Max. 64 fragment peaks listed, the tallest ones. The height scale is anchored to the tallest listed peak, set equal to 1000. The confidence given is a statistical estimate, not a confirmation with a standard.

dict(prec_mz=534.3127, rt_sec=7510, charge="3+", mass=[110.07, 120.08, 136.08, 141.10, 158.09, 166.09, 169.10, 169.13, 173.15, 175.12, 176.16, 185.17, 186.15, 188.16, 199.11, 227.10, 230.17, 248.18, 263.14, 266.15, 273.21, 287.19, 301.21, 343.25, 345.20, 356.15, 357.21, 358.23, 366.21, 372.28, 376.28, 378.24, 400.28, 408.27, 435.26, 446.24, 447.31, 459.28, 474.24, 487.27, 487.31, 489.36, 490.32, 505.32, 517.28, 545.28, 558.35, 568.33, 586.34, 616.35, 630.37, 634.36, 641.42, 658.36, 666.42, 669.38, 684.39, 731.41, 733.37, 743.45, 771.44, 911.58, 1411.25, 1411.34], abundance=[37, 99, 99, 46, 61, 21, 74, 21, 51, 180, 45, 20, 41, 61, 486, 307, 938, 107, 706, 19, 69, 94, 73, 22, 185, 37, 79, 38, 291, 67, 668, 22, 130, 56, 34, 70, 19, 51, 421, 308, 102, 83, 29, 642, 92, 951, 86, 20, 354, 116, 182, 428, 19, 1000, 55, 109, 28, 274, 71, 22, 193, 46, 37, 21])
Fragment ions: 376.28 y1 | 505.32 y2 | 634.36 y3 | 731.41 y4 | 366.21 y4^2 | 345.20 b1 | 474.24 b2 | 545.28 b3 | 658.36 b4 | 771.44 b5 | 487.31 y2-18 | 616.35 y3-18 | 357.21 y4-18^2 | 446.24 a2 | 517.28 a3 | 630.37 a4 | 743.45 a5 | 199.11 PE-28 internal | 227.10 PE internal | 356.15 PEE internal | 230.17 tag ion
Top hit: (+229.16)-DEAIIVPEEK(+229.16)
Probability: 99%
Next best: none close
Modified residues: a TMT 6/10/11-plex tag on the N-terminus and a TMT 6/10/11-plex tag on K10
Monoisotopic mass: 1599.9125 Da
Precursor mass error: +2.3 ppm
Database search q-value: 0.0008
Species: Emiliania huxleyi
Measured neutral mass: 1599.916 Da

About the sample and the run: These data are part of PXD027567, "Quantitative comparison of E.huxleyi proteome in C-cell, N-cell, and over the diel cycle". Origin (species): Emiliania huxleyi. Quantitative TMT proteomics of whole-cell Emiliania huxleyi proteome over a 24 hour light/dark cycle, and comparing calcifying C-cells with non-calcifying N-cells. The design samples time points across the diel cycle. Proteins were proteolysed with trypsin. Setup: Q Exactive HF, HCD.